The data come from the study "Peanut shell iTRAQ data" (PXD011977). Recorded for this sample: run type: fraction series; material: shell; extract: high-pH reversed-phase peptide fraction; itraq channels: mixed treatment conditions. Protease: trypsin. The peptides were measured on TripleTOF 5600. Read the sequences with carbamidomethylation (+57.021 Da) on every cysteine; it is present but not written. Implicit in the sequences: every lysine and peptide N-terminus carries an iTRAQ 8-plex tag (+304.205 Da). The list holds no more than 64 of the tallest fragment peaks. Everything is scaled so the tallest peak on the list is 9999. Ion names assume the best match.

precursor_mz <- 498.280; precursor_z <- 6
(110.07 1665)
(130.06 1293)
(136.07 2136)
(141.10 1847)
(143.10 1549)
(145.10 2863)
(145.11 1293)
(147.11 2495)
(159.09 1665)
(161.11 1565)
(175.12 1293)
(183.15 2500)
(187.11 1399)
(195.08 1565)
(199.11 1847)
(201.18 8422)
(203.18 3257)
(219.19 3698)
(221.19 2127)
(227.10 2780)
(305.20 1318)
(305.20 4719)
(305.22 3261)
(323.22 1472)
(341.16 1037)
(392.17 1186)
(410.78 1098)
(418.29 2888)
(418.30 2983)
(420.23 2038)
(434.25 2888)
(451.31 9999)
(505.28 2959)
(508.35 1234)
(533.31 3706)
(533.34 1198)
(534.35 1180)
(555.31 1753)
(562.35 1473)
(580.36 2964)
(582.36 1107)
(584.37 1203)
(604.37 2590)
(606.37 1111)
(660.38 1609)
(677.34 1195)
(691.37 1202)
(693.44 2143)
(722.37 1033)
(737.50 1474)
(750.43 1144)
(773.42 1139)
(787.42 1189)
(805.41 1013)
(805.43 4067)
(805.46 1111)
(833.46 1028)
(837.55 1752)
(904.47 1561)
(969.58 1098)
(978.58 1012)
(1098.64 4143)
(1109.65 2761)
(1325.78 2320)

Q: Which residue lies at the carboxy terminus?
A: Lysine [K].

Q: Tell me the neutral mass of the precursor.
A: The value is 2983.636 Da, the product of (m/z − 1.00728) and 6.

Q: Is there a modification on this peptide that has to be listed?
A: Modifications to report: none.

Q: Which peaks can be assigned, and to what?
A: 451.31 = y1, 978.58 = y5, 1109.65 = y6, 555.31 = y6++, 660.38 = y8++, 737.50 = b1, 969.58 = b3, 1098.64 = b4, 606.37 = b5++, 1325.78 = b6, 833.46 = b9++, 773.42 = y10-NH3++, 410.78 = b2-H2O++

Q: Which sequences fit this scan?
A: KTMEINPENPIMEELRK
Probability: 0.99

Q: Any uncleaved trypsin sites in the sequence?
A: 2 skipped, after K1 and R16.

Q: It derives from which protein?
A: Histidine kinase/HSP90-like ATPase domain-containing protein (Ahy_A07g031110, A0A445C2X2), residues 603 to 619; the same sequence is also encoded elsewhere (other genes: 3).